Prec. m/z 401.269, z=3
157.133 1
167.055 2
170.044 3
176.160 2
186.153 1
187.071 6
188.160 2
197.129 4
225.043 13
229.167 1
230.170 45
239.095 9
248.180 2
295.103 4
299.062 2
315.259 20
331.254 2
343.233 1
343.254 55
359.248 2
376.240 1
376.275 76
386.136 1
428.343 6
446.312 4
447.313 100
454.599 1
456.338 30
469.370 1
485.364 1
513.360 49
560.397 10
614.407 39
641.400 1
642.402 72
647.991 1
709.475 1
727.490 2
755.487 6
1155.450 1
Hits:
1) (+229.16)-LIGELAK(+229.16): 99%
Elemental formula: C50[13C]8H102N10[15N]2O14 | Matched intensity: 89% | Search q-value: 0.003 | Protein: Protein S100-A13 (S100A13, Q99584) | Protein's organism: Homo sapiens | Precursor neutral mass: 1200.785 Da | Order not fixed by the main ion series: none
Fragment annotation:
157.133 1 ?
167.055 2 ?
170.044 3 ?
176.160 2 ?
186.153 1 ?
187.071 6 internal-GE
188.160 2 ?
197.129 4 ?
225.043 13 ?
229.167 1 ?
230.170 45 cleaved tag
239.095 9 ?
248.180 2 ?
295.103 4 ?
299.062 2 ?
315.259 20 a1
331.254 2 ?
343.233 1 ?
343.254 55 b1
359.248 2 y1-NH3
376.240 1 ?
376.275 76 y1
386.136 1 ?
428.343 6 a2
446.312 4 ?
447.313 100 y2
454.599 1 ?
456.338 30 b2
469.370 1 ?
485.364 1 a3
513.360 49 b3
560.397 10 y3
614.407 39 a4
641.400 1 ?
642.402 72 b4
647.991 1 ?
709.475 1 ?
727.490 2 a5
755.487 6 b5
1155.450 1 ?

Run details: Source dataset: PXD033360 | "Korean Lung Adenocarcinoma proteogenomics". Organism: Homo sapiens. Recorded for this sample: material: lung tissue; clinical group: never-smoker lung adenocarcinoma without EGFR or ALK alteration; extract: tryptic peptides, high-pH reversed-phase fraction, global proteome; fraction: 12. The protease used was trypsin. These are HCD spectra acquired on Q Exactive.